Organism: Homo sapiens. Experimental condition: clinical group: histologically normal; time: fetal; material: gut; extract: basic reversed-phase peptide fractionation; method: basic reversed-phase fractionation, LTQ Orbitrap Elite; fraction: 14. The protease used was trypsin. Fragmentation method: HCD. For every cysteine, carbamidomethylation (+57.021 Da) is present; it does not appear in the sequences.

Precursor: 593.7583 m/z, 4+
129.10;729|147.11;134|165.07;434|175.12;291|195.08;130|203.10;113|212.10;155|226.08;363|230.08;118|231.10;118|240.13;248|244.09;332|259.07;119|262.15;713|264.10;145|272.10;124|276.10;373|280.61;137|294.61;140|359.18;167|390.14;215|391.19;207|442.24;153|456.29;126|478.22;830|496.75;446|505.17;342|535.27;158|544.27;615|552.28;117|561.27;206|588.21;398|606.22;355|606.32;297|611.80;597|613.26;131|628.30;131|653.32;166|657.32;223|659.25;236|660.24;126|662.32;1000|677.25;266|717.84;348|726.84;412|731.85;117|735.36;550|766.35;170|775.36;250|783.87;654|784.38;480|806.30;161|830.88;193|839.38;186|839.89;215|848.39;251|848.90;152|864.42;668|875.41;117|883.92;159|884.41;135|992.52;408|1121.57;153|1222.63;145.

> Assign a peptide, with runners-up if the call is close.
M(ox)QNDTAENETTEKEEKSESR
How sure: 99%

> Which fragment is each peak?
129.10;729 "unassigned"|147.11;134 "unassigned"|165.07;434 "unassigned"|175.12;291 "y_1"|195.08;130 "unassigned"|203.10;113 "internal-TT"|212.10;155 "b_2-64"|226.08;363 "internal-EN-18"|230.08;118 "internal-ND"|231.10;118 "internal-ET"|240.13;248 "unassigned"|244.09;332 "internal-EN"|259.07;119 "b_2-17"|262.15;713 "y_2"|264.10;145 "unassigned"|272.10;124 "unassigned"|276.10;373 "b_2"|280.61;137 "unassigned"|294.61;140 "unassigned"|359.18;167 "y_6-18(2+)"|390.14;215 "b_3"|391.19;207 "y_3"|442.24;153 "unassigned"|456.29;126 "unassigned"|478.22;830 "y_4"|496.75;446 "y_8(2+)"|505.17;342 "b_4"|535.27;158 "unassigned"|544.27;615 "unassigned"|552.28;117 "unassigned"|561.27;206 "y_9(2+)"|588.21;398 "b_5-18"|606.22;355 "b_5"|606.32;297 "y_5"|611.80;597 "y_10(2+)"|613.26;131 "b_6-64"|628.30;131 "unassigned"|653.32;166 "y_11-18(2+)"|657.32;223 "unassigned"|659.25;236 "b_6-18"|660.24;126 "unassigned"|662.32;1000 "y_11(2+)"|677.25;266 "b_6"|717.84;348 "y_12-18(2+)"|726.84;412 "y_12(2+)"|731.85;117 "unassigned"|735.36;550 "y_6"|766.35;170 "unassigned"|775.36;250 "y_13-17(2+)"|783.87;654 "y_13(2+)"|784.38;480 "unassigned"|806.30;161 "b_7"|830.88;193 "unassigned"|839.38;186 "y_14-18(2+)"|839.89;215 "unassigned"|848.39;251 "y_14(2+)"|848.90;152 "unassigned"|864.42;668 "unassigned"|875.41;117 "unassigned"|883.92;159 "unassigned"|884.41;135 "unassigned"|992.52;408 "unassigned"|1121.57;153 "unassigned"|1222.63;145 "unassigned".

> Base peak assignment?
Identity of m/z 662.32: y_11(2+) - the last 11 residues (TTEKEEKSESR), charge 2+.

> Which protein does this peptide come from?
Caldesmon (CALD1, Q05682), residues 137 to 156.